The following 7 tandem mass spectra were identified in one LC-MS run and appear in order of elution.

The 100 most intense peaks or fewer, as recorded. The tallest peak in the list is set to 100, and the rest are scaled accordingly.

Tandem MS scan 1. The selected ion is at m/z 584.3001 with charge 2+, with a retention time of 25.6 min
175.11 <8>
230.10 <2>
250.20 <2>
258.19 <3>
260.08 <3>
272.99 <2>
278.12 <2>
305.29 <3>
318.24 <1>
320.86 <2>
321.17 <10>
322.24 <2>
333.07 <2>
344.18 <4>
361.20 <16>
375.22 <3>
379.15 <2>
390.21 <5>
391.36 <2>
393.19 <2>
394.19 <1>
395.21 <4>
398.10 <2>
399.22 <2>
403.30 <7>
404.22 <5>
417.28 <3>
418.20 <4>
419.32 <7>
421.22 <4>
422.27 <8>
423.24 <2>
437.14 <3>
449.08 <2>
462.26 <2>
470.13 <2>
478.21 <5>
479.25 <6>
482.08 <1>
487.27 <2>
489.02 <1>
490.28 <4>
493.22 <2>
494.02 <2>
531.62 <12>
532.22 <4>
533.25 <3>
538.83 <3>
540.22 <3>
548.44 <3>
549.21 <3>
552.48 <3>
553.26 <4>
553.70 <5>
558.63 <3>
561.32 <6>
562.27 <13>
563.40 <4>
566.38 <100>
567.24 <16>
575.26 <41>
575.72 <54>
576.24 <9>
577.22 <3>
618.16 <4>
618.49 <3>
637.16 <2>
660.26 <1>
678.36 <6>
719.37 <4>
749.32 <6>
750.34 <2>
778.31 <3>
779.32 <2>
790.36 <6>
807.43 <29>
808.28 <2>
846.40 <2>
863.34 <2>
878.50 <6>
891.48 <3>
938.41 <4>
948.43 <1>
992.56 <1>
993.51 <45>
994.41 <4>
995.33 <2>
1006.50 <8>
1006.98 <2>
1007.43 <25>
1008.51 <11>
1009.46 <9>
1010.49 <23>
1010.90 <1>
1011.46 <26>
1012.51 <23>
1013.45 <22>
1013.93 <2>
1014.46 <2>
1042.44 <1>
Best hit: [TMTpro]-NASTEADR (prob. 99%)
Mods: a TMTpro tag on the N-terminus
Fragment annotation:
575.72,precursor-H2O 2+
993.51,b7
807.43,b5
361.20,y3
175.11,y1
419.32,b1
878.50,b6
749.32,y7
790.36,b5-NH3
344.18,y3-NH3
994.41,b7 iso1
375.22,y7 2+
462.26,a2
750.34,y7 iso1
808.28,b5 iso1

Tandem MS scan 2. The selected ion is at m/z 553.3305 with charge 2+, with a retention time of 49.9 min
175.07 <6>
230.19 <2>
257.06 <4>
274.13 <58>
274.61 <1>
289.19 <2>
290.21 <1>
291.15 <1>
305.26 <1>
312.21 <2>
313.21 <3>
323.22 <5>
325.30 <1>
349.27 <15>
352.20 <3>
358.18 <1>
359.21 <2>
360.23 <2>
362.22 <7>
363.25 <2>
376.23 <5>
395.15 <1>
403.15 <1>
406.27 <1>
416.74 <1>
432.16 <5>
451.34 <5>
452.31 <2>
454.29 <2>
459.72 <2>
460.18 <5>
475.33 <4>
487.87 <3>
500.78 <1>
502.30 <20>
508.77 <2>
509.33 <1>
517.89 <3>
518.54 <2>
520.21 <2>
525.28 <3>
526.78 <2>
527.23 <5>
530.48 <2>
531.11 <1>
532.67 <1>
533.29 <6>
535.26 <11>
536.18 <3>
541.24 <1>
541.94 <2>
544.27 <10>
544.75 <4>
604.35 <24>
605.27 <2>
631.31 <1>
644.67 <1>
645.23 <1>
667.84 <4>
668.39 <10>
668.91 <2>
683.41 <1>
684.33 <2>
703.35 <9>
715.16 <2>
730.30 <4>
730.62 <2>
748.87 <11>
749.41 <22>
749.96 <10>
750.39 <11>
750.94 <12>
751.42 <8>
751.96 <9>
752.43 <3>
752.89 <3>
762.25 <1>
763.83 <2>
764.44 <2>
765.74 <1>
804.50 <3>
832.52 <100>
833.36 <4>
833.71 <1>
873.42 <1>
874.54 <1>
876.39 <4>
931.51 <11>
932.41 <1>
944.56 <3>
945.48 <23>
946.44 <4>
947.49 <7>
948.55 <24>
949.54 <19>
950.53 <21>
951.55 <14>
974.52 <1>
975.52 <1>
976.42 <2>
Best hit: [TMTpro]-AVEVEVR (prob. 98%)
Mods: a TMTpro tag on the N-terminus | Organism: Streptomyces formicae
Fragment annotation:
832.52,b5
274.13,y2
604.35,b3
502.30,y4
931.51,b6
544.27,precursor-H2O 2+
703.35,b4
175.07,y1
376.23,b1
833.36,b5 iso1
475.33,b2
730.30,y6
257.06,y2-NH3
804.50,a5
605.27,b3 iso1
932.41,b6 iso1

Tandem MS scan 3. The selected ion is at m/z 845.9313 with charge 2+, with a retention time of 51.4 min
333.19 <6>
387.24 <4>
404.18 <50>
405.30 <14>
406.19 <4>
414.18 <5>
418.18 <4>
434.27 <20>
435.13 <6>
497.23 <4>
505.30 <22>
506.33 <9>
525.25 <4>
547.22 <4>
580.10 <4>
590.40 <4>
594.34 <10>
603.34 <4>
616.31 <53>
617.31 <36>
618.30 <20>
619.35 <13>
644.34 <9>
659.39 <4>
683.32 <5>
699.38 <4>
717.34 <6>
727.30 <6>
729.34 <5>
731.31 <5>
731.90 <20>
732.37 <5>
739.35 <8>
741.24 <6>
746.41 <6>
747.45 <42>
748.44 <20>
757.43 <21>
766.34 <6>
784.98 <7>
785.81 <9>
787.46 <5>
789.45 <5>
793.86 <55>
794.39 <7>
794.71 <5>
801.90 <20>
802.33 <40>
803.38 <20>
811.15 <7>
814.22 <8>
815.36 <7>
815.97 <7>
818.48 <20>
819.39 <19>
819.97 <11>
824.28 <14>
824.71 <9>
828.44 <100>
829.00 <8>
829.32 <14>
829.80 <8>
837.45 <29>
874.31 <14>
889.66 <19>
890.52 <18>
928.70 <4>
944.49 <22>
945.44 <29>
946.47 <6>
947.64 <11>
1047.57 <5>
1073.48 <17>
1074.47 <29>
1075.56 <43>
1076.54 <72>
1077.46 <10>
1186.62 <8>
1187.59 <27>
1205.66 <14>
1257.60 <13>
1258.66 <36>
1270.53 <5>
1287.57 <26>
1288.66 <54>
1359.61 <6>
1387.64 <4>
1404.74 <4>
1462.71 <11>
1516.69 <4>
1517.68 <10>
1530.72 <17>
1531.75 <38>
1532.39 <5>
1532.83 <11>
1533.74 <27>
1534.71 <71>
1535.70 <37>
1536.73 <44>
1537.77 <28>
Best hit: [TMTpro]-EALEAAGEPDATGR (prob. 99%)
Mods: a TMTpro tag on the N-terminus | Organism: Streptomyces formicae
Fragment annotation:
616.31,y6
404.18,y4
1075.56,b8
747.45,b4
802.33,y8
1287.57,b10
505.30,b2
944.49,y10
748.44,b4 iso1
803.38,y8 iso1
818.48,b5
434.27,b1
1073.48,y11
405.30,y4 iso1
1257.60,y13
506.33,b2 iso1
1186.62,y12
727.30,y7-H2O
946.47,b7
333.19,y3
435.13,b1 iso1
729.34,b4-H2O
1047.57,a8
1516.69,b13
387.24,y4-NH3
590.40,a3

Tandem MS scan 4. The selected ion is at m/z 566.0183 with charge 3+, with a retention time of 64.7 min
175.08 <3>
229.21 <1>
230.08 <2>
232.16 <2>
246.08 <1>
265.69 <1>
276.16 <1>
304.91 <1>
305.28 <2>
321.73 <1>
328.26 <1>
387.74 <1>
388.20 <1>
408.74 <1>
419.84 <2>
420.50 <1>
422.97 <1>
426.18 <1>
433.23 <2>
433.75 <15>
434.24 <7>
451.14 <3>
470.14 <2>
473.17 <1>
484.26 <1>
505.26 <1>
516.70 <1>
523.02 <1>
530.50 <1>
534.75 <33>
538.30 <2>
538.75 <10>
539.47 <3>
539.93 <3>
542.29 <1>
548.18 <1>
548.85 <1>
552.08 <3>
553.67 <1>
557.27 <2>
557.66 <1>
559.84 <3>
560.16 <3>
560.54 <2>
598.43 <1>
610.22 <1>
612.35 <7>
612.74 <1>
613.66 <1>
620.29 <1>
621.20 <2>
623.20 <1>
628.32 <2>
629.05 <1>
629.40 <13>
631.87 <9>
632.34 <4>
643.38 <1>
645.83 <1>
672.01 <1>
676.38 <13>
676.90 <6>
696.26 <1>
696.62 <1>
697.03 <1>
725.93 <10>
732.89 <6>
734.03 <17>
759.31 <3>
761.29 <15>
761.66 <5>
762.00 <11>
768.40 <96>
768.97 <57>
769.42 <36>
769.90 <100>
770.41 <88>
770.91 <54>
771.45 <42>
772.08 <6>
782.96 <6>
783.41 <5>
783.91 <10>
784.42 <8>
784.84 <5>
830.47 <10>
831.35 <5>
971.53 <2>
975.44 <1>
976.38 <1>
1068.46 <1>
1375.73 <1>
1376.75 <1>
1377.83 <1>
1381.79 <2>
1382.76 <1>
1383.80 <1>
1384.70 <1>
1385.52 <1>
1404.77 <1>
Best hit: [TMTpro]-EK[TMTpro]PLFQVAR (prob. 90%)
Mods: a TMTpro tag on the N-terminus and a TMTpro tag on K2 | Organism: Streptomyces formicae
Fragment annotation:
761.29,b8 2+
433.75,b2 2+
676.38,b6 2+
725.93,b7 2+
538.75,b4 2+
830.47,y7
631.87,y8 2+
434.24,b1
612.35,b5 2+
831.35,y7 iso1
175.08,y1
560.16,precursor-H2O 3+

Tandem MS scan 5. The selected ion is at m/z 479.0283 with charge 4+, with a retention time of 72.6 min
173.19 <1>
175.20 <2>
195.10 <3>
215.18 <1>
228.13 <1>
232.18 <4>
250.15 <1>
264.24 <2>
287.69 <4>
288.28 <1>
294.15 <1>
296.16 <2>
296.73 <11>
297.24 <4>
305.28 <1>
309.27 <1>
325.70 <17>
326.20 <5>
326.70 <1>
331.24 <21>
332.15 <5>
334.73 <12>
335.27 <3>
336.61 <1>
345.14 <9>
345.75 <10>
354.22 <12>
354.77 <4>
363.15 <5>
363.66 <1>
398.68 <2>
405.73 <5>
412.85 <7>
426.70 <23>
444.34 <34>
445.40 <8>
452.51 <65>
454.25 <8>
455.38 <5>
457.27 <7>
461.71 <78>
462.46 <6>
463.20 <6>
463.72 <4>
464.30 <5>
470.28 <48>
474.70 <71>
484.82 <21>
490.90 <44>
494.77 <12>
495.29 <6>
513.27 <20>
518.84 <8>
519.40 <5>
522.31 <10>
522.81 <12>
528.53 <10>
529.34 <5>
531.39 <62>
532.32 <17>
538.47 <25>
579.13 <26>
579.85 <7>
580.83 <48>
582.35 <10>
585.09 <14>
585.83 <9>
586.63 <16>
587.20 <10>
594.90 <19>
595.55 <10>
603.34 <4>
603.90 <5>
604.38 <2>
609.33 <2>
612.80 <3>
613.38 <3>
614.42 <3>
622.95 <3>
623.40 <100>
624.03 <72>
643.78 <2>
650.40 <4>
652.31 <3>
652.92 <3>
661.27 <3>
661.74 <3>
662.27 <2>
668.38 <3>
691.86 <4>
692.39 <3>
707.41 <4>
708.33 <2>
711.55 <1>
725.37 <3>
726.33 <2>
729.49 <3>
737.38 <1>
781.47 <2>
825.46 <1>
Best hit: [TMTpro]-LRDGIESLGHSLVGR (prob. 99%)
Mods: a TMTpro tag on the N-terminus | Organism: Streptomyces formicae
Fragment annotation:
623.40,b9 2+
461.71,b10 3+
474.70,precursor-H2O 4+
531.39,y5
490.90,b11 3+
444.34,y4
538.47,b7 2+
331.24,y3
513.27,y5-H2O
594.90,b8 2+
532.32,y5 iso1
334.73,y6 2+
494.77,b6 2+
445.40,y4 iso1
232.18,y2
668.38,y6
725.37,y7
175.20,y1

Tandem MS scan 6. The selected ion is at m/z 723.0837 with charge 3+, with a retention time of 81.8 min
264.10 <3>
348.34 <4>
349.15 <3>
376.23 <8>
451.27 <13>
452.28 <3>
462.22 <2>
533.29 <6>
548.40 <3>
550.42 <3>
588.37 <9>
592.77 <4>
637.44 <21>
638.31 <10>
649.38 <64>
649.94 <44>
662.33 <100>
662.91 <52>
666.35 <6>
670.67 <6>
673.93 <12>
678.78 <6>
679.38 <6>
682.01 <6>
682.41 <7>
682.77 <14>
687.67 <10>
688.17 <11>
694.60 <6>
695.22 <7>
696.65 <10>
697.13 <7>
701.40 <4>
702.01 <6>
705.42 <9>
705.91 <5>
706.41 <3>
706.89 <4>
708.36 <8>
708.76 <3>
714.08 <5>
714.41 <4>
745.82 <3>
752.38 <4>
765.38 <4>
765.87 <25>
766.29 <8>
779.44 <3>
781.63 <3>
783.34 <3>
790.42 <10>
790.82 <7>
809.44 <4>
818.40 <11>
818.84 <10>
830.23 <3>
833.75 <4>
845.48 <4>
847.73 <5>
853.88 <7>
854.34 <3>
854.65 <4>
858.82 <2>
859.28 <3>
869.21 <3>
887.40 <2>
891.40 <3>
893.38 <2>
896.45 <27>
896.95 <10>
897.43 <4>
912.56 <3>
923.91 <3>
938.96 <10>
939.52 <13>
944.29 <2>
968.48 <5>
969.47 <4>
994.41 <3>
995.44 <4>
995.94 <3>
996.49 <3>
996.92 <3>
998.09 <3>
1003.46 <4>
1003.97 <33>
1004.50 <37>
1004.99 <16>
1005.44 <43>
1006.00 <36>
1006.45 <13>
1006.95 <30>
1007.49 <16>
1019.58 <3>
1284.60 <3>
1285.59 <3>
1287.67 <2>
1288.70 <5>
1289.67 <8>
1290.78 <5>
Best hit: [TMTpro]-APDFTFK[TMTpro]DWK[TMTpro] (prob. 90%)
Mods: a TMTpro tag on the N-terminus, a TMTpro tag on K7 and a TMTpro tag on K10 | Organism: Streptomyces formicae
Fragment annotation:
896.45,y9 2+
765.87,b8 2+
637.44,y2
451.27,y1
818.40,b5-H2O
638.31,y2 iso1
790.42,y7 2+
588.37,b3
376.23,b1
348.34,a1
752.38,y3
452.28,y1 iso1

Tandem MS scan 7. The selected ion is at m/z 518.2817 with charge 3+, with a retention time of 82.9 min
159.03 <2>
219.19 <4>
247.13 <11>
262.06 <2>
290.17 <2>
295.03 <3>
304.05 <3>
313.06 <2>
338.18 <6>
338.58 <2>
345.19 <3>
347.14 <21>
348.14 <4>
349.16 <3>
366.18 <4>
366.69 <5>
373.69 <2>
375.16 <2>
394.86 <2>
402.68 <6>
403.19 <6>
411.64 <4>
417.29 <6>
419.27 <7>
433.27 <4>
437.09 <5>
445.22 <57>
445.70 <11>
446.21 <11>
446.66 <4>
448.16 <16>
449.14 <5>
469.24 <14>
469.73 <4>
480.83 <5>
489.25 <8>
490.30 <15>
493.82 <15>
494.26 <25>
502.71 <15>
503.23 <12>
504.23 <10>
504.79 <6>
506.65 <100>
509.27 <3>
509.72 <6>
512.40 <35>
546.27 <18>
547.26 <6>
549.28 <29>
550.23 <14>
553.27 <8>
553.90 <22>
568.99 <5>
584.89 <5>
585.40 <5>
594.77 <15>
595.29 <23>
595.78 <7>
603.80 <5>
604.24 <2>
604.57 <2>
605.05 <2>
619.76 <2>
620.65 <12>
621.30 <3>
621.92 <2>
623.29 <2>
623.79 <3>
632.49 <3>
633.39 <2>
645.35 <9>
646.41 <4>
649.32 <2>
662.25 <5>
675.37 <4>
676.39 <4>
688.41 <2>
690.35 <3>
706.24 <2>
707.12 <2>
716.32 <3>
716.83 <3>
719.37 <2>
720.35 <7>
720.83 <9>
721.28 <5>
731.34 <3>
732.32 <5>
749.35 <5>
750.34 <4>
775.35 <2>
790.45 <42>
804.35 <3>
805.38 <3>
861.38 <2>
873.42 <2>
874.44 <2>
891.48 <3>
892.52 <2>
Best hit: [TMTpro]-ALWESLTTGDR (prob. 99%)
Mods: a TMTpro tag on the N-terminus | Organism: Streptomyces formicae
Fragment annotation:
512.40,precursor-H2O 3+
549.28,y5
347.14,y3
448.16,y4
493.82,b6-H2O 2+
594.77,b8-H2O 2+
502.71,b6 2+
550.23,y5 iso1
645.35,y6-NH3
489.25,b2
749.35,y7
449.14,y4 iso1
662.25,y6
675.37,b3
646.41,y6-NH3 iso1
891.48,b5
804.35,b4
290.17,y2

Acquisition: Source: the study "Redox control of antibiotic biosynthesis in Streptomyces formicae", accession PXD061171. Species of origin: Streptomyces formicae. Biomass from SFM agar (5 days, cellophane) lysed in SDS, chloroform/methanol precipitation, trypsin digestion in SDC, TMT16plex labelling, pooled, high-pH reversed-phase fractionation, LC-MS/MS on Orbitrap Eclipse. Recorded for this sample: material: whole-cell biomass; medium: SFM agar; time: 5 days growth. The sample was digested using trypsin. Instrument: Orbitrap Eclipse (fragmentation by CID). Fragment tolerance: 0.5 m/z.